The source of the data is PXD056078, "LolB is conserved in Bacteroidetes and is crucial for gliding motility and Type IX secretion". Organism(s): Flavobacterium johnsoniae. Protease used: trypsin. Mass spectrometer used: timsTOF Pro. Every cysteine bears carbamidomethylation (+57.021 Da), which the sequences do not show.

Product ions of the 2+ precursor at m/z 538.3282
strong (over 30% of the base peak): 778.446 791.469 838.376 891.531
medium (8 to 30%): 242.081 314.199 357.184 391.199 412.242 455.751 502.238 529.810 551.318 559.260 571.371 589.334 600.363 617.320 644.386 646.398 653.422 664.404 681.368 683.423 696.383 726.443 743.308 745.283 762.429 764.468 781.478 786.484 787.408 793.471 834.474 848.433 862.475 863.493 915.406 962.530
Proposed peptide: ALLNLYQIK [0.99]
Modified residues: none
Molecular formula: C51H86N12O13
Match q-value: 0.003
Order taken from the database: A1-L2, Y6-K9
Assigned peaks: 551.318 y4, 664.404 y5 +L, 778.446 y6 +N, 891.531 y7 +L, 529.810 prec-NH3 2+, 391.199 NLY internal